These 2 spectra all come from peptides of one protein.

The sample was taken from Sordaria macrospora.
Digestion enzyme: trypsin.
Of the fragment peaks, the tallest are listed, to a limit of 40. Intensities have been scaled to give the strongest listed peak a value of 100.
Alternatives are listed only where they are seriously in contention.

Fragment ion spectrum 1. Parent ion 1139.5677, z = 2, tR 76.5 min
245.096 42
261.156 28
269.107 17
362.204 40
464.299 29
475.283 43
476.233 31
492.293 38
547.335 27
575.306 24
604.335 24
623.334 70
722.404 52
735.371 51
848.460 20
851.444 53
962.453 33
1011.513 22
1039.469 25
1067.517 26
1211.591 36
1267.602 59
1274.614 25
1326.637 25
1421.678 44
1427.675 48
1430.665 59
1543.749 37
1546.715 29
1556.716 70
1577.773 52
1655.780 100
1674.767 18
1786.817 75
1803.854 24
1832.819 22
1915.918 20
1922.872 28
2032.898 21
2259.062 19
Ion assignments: 261.156: y2, 269.107: int. HM, 362.204: y3, 464.299: a4, 475.283: y4, 492.293: b4, 604.335: y5, 623.334: b5, 722.404: b6, 735.371: y6, 848.460: y7, 851.444: b7, 962.453: y16(2+), 1011.513: y8, 1067.517: b9, 1211.591: y10, 1267.602: b11, 1326.637: y11, 1427.675: y12, 1430.665: b12, 1543.749: b13, 1556.716: y13, 1655.780: y14, 1674.767: b14, 1786.817: y15, 1803.854: b15
Call: ILQHMVETDAEYIMELTNK (confidence 0.90)

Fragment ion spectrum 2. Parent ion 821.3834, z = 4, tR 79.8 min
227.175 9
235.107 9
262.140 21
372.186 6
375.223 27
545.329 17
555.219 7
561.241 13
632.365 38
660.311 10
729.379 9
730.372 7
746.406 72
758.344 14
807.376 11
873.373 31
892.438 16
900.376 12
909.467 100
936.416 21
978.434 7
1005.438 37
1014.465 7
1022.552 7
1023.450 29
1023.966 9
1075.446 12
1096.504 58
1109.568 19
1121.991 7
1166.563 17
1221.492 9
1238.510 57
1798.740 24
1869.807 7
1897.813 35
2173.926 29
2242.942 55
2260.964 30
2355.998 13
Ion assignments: 227.175: int. IL, 235.107: b2, 262.140: y2, 372.186: int. NSGI, 375.223: y3, 545.329: y5, 561.241: int. PPGHGD, 632.365: y6, 729.379: y7-NH3, 746.406: y7, 758.344: b7, 873.373: b8, 892.438: y8-NH3, 909.467: y8, 1022.552: y9, 1075.446: b9, 1238.510: b10, 1798.740: b16, 1869.807: a17, 1897.813: b17, 2173.926: b19, 2242.942: b20-H2O, 2260.964: b20
Call: SFDSALHDW[Oxidation]YPPGHGDVFESLYNSGILDK (confidence 0.90)

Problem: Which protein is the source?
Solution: UTP--glucose-1-phosphate uridylyltransferase (SMACR_04810, A0A8S8ZWD4).

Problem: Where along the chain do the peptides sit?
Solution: SFDSALHDWYPPGHGDVFESLYNSGILDK (223-251), ILQHMVETDAEYIMELTNK (276-294).

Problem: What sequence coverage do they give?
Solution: Sequence coverage is 10% (48 of 497 residues).